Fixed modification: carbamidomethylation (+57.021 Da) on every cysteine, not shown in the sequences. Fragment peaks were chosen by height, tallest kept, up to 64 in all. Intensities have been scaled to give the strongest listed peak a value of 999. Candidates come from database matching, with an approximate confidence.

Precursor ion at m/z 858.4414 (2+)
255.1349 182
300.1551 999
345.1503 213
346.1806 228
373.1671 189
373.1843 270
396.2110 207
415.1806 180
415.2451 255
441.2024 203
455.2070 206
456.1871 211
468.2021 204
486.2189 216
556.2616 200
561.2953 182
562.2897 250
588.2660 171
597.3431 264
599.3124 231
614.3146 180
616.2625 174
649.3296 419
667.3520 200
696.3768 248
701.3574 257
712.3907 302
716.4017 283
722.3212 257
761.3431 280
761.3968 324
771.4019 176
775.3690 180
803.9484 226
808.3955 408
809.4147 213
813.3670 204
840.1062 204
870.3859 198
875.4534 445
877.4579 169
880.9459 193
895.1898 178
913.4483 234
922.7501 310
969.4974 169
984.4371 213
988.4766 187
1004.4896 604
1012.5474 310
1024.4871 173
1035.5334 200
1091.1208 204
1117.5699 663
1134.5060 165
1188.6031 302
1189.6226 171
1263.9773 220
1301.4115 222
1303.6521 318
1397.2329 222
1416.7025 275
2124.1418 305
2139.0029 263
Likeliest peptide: DAILDALENLSGDELK
Estimated confidence: firm
Not ruled out: none found
Calculated monoisotopic mass: 1714.8625 Da | Backbone bonds with an ion: 8 of 15 | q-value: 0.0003 | Protein match: Apoptosis-associated speck-like protein containing a CARD (Pycard, Q9EPB4) | Observed mass: 1714.868 Da
Fragment matches: 300.1551 b3, 415.1806 internal GDEL, 561.2953 y5, 599.3124 b6, 712.3907 b7, 761.3968 y7, 875.4534 y8, 1004.4896 y9, 1117.5699 y10, 1188.6031 y11, 1303.6521 y12, 1416.7025 y13

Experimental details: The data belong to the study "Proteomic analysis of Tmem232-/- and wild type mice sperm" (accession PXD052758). Origin (species): Mus musculus. Digestion: trypsin. Measurements were performed with timsTOF Pro as the instrument. The software merged each recognised isotope cluster into one peak at charge 1.